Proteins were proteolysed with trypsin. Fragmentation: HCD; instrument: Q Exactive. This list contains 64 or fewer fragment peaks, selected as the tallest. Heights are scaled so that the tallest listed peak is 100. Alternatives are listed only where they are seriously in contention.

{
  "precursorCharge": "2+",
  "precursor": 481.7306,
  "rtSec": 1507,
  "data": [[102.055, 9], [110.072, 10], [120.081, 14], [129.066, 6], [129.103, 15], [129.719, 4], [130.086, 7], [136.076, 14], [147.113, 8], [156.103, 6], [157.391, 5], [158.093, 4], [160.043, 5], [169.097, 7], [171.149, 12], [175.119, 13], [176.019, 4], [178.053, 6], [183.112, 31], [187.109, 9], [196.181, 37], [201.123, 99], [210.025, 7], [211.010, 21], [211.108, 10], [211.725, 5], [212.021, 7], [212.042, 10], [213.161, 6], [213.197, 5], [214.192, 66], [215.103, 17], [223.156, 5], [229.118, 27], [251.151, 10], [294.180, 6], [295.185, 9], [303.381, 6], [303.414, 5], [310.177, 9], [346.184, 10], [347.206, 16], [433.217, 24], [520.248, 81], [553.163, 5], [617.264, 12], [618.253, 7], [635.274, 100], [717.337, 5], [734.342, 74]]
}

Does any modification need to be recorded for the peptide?
None to report.

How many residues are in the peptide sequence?
The peptide has 9 residues.

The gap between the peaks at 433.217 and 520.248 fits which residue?
With a residue mass of 87.032, serine (S) matches the gap of 87.031.

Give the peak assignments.
175.119 y1 +R, 346.184 y3 +GN, 433.217 y4 +S, 520.248 y5 +S, 635.274 y6 +D, 734.342 y7 +V, 229.118 b2 +EV, 158.093 y1-NH3, 617.264 y6-H2O, 618.253 y6-NH3, 211.108 b2-H2O, 310.177 b3-H2O, 102.055 a1, 201.123 a2, 187.109 internal VD-CO, 215.103 internal VD

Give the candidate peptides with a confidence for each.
{"EVVDSSGNR": 0.99}

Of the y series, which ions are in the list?
y1, y3, y4, y5, y6 and y7.

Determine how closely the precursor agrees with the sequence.
By calculation the m/z is 481.7305, which means an error of +0.2 ppm.

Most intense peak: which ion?
The signal at m/z 635.274 corresponds to y6, namely the last 6 residues (DSSGNR), charge 1+.

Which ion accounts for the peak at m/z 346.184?
mz=346.184; ion=y3; description=the last 3 residues (GNR), charge 1+